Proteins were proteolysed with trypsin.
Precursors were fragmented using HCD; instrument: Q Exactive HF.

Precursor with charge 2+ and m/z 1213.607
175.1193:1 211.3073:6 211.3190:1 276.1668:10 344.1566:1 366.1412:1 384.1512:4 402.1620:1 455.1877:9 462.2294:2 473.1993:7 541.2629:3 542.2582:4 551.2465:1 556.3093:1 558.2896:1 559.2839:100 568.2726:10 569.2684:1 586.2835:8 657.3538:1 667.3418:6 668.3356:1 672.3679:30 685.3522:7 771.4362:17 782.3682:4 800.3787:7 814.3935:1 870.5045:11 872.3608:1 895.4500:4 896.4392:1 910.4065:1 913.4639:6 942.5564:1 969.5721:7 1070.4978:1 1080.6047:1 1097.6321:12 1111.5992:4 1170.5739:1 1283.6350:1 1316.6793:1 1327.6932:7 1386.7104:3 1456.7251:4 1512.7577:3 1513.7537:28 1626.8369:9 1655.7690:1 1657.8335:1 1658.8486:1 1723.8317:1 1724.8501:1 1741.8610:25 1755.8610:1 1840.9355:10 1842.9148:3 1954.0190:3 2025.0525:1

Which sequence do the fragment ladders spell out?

A neutral mass of 2425.199 Da follows from the precursor at m/z 1213.607 with charge 2+.

Starting from water plus a proton (19.018), the y series reads from the C-terminus:
y1 175.1193: +156.1015 = R
y2 276.1668: +101.0475 = T
y? 462.2294: +186.0626 = perhaps W, or A + D, or E + G (order unknown)
y? 559.2839: +97.0545 = P
y? 672.3679: +113.0840 = L/I
y? 771.4362: +99.0683 = V
y? 870.5045: +99.0683 = V
y? 969.5721: +99.0676 = V
y? 1097.6321: +128.0600 = Q
y? 1327.6932: +230.0611 = a gap consistent with D + D
y? 1456.7251: +129.0319 = E
y? 1513.7537: +57.0286 = G
y? 1626.8369: +113.0832 = L/I
y? 1741.8610: +115.0241 = D
y? 1840.9355: +99.0745 = V
y? 1954.0190: +113.0835 = L/I
y? 2025.0525: +71.0335 = A
Going from the last y ion to the whole peptide (MH+): 401.15 = a gap that this step does not resolve

b fragments, read from the N-terminus, starting with one proton (1.007):
b? 402.1620: +401.1547 = a gap that this step does not resolve
b? 473.1993: +71.0373 = A
b? 586.2835: +113.0842 = L/I
b? 685.3522: +99.0687 = V
b? 800.3787: +115.0265 = D
b? 913.4639: +113.0852 = L/I
b? 1655.7690: +742.3051 = a gap that this step does not resolve

The steps fix {401.1547}ALVDLGE{230.0611}QVVVLP{186.0626}TR, where a mass stands for residues that they leave open. Mass does not tell L from I, so L stands for either.

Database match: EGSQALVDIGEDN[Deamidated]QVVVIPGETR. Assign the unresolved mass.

401.1547: EGSQ, 401.155 by calculation
230.0611: DN[Deamidated], 230.054 by calculation
186.0626: GE, 186.064 by calculation
Calculated mass 2425.197 Da; observed 2425.199 Da.

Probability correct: 98%
Matched peaks:
* 559.2839 = y5
* 672.3679 = y6
* 1513.7537 = y14
* 1741.8610 = y16
* 771.4362 = y7
* 1097.6321 = y10
* 870.5045 = y8
* 1840.9355 = y17
* 568.2726 = b6-H2O
* 276.1668 = y2
* 455.1877 = b5-H2O
* 1626.8369 = y15
* 586.2835 = b6
* 685.3522 = b7
* 800.3787 = b8
* 1327.6932 = y12
* 473.1993 = b5
* 969.5721 = y9
* 913.4639 = b9
* 667.3418 = b7-H2O
* 1456.7251 = y13
* 384.1512 = b4-H2O
* 782.3682 = b8-H2O
* 542.2582 = y5-NH3
* 895.4500 = b9-H2O
* 1954.0190 = y18
* 462.2294 = y4
* 558.2896 = a6
* 1655.7690 = b16
* 175.1193 = y1
* 657.3538 = a7
* 402.1620 = b4
* 1080.6047 = y10-NH3
* 2025.0525 = y19
* 896.4392 = b9-NH3
* 344.1566 = internal GSQA